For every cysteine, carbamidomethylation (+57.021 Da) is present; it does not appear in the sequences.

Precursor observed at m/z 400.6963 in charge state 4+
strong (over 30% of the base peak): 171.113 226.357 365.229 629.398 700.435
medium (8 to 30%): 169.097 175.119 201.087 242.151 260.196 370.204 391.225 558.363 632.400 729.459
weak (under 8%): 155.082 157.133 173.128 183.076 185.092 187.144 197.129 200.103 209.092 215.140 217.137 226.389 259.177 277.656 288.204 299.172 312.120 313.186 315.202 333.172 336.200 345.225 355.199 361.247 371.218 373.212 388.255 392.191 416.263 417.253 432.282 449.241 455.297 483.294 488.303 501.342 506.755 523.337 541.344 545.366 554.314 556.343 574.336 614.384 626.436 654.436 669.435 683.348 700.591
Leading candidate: DQDKTDTLEHELR
P(correct): 90%
Mods: none
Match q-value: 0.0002
Protein match: Tax1-binding protein 1 (TAX1BP1, Q86VP1)
Protein's organism: Homo sapiens
Order not fixed by the main ion series: D1-T5, T7-L8
Peaks accounted for: [(175.12, "y1"), (288.20, "y2"), (417.25, "y3"), (554.31, "y4"), (277.66, "y4^2"), (683.35, "y5"), (449.24, "y7^2"), (506.76, "y8^2"), (333.17, "y5-H2O^2")]
Another precursor seems to contribute: VAAGLQIK [z=2] - b2 171.11, b3 242.15, y2 260.20, b4 299.17, y3 388.26, y4 501.34, y5 558.36, y6 629.40, y7 700.44

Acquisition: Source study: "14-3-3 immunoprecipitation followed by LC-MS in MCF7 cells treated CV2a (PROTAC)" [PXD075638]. The analysed material came from Homo sapiens. Recorded for this sample: strain: MCF7; material: cells; extract: pan-14-3-3 immunoprecipitation. Digest: trypsin. The measurements used Orbitrap Exploris 480 as the mass spectrometer and HCD for fragmentation.